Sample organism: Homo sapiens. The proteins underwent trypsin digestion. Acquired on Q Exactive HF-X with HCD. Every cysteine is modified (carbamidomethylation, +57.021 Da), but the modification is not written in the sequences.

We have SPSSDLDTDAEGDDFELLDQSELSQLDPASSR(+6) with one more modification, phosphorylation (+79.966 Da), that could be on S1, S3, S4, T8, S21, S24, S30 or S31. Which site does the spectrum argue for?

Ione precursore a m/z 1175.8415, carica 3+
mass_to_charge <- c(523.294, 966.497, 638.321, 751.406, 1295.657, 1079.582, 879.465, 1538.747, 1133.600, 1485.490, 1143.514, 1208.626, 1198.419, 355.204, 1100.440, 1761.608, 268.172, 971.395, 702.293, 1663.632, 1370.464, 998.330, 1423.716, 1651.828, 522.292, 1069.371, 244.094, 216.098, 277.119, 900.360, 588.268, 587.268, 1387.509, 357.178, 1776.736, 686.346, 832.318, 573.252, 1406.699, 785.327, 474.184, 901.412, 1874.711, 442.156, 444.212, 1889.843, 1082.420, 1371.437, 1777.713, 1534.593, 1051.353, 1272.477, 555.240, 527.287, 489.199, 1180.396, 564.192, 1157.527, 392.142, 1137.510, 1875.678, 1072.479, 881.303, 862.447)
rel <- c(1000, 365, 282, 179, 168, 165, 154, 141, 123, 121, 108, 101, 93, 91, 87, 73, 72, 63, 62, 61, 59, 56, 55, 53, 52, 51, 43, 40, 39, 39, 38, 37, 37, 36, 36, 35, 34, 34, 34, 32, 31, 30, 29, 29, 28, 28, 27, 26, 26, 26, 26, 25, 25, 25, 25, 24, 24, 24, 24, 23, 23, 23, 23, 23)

Compatible with b5 at 474.184, b6 at 587.268 and b7 at 702.293: T8. Not compatible: S4. T8 accounts for b5 at 474.184, b6 at 587.268 and b7 at 702.293, which S3 cannot do. Placement on T8 fits b5 at 474.184, b6 at 587.268 and b7 at 702.293; placement on S1 does not. Localized to T8: SPSSDLDT(ph)DAEGDDFELLDQSELSQLDPASSR(+6).

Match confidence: secure, 98%
Peak labels:
- 216.098: internal-QS
- 244.094: internal-DQ
- 268.172: y2
- 277.119: internal-FE
- 355.204: y3
- 357.178: internal-LDQ
- 444.212: internal-LDQS
- 474.184: b5
- 523.294: y5
- 587.268: b6
- 638.321: y6
- 702.293: b7
- 751.406: y7
- 785.327: b8-H3PO4
- 879.465: y8
- 900.360: b9-H3PO4
- 966.497: y9
- 971.395: b10-H3PO4
- 998.330: b9
- 1069.371: b10
- 1079.582: y10
- 1100.440: b11-H3PO4
- 1198.419: b11
- 1208.626: y11
- 1295.657: y12
- 1370.464: b13
- 1387.509: b14-H3PO4
- 1406.699: y13-NH3
- 1423.716: y13
- 1485.490: b14
- 1534.593: b15-H3PO4
- 1538.747: y14
- 1651.828: y15
- 1663.632: b16-H3PO4
- 1761.608: b16